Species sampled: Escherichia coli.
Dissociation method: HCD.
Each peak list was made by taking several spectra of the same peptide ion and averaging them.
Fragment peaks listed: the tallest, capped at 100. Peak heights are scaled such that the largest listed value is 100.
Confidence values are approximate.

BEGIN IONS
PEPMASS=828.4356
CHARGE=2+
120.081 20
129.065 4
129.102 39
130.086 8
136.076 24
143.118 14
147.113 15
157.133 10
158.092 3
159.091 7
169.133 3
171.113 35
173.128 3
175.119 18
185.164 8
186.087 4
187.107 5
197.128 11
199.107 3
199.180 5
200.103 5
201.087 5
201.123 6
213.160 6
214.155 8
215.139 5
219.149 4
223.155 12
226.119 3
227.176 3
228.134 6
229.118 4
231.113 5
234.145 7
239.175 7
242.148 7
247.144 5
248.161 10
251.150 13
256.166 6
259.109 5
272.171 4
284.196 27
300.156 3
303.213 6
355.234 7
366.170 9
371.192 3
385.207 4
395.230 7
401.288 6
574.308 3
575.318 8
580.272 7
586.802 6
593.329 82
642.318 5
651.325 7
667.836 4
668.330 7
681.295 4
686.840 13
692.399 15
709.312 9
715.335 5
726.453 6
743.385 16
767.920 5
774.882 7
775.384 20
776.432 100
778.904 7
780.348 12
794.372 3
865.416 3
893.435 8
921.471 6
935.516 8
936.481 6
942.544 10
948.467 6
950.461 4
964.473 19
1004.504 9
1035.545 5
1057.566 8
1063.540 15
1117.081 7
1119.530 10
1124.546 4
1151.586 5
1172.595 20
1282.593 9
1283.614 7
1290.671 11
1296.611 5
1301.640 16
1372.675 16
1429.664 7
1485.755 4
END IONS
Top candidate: VALAEN(+0.98)DLHVPTFTK (very high)
Modified residues: deamidation on N6
Backbone bonds with an ion: 12 of 14
Order not shown by the fragments: L8-H9, P11-T12
Fragment matches:
593.329 → y5
129.102 → y1-H2O
171.113 → b2
284.196 → b3
1172.595 → y10
120.081 → imm F
964.473 → b9
1372.675 → y12
743.385 → y13^2
1301.640 → y11
1063.540 → b10
692.399 → y6
147.113 → y1
143.118 → a2
251.150 → int LH
686.840 → y12^2
223.155 → int LH-CO
197.128 → int VP
248.161 → y2
942.544 → y8
130.086 → y1-NH3
1057.566 → y9
575.318 → y5-H2O
355.234 → b4
395.230 → y3
651.325 → y11^2
778.904 → y14^2
586.802 → y10^2
256.166 → int ALA
936.481 → a9
201.123 → int DL-CO
1035.545 → a10
642.318 → y11-H2O^2
201.087 → int AE
1485.755 → y13
385.207 → int ALAE
229.118 → int DL
169.133 → int VP-CO
199.107 → int PT